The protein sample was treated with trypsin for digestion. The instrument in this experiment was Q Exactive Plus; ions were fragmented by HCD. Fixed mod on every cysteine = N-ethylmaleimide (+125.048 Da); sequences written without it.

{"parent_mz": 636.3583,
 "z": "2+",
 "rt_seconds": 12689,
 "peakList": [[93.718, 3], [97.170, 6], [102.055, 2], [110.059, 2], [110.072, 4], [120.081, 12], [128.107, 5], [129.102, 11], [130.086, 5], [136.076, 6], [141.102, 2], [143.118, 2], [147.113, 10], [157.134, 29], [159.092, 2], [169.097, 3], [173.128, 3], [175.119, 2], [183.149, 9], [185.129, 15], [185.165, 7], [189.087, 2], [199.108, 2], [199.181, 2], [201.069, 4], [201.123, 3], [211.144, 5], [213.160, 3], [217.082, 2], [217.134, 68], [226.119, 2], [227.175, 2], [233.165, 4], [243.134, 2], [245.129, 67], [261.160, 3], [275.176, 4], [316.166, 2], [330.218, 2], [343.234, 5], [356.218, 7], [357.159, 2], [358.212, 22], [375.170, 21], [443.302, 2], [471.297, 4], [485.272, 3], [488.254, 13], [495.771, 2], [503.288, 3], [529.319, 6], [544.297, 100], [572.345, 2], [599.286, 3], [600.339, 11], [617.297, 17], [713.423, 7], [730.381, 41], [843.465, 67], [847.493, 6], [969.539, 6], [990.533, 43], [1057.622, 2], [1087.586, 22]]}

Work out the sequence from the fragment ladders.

With a charge of 2+, the precursor at m/z 636.3583 amounts to 1270.702 Da as a neutral molecule.

y ions read from the C-terminal end; the starting point is water plus a proton (19.018):
y1 147.113: +128.095 = K
y2 375.170: +228.057 = C(+125.05)
y3 488.254: +113.084 = L/I
y4 617.297: +129.043 = E
y5 730.381: +113.084 = L/I
y6 843.465: +113.084 = L/I
y7 990.533: +147.068 = F
y8 1087.586: +97.053 = P
Gap between the last y ion and the whole peptide (MH+): 184.12 = possibly A + L/I

These steps get as far as [184.12]PFLLELCK, leaving the gaps open. L is written for L/I.

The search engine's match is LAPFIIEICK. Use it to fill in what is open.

LA weighs 184.121, for the gap of 184.12.
Its calculated mass is 1270.700 Da, and the precursor gives 1270.702.

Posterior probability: 99%
Assignments: 147.113: y1 | 375.170: y2 | 488.254: y3 | 617.297: y4 | 730.381: y5 | 843.465: y6 | 990.533: y7 | 495.771: y7 2+ | 1087.586: y8 | 544.297: y8 2+ | 185.129: b2 | 129.102: y1-H2O | 130.086: y1-NH3 | 357.159: y2-H2O | 599.286: y4-H2O | 157.134: a2 | 141.102: internal AP-CO | 169.097: internal AP | 199.181: internal II-CO | 217.134: internal PF-CO | 227.175: internal II | 233.165: internal FI-CO | 243.134: internal IE | 245.129: internal PF | 261.160: internal FI | 316.166: internal APF | 356.218: internal IIE | 358.212: internal PFI | 471.297: internal PFII | 503.288: internal FIIE | 600.339: internal PFIIE | 713.423: internal PFIIEI | 102.055: Imm-E | 120.081: Imm-F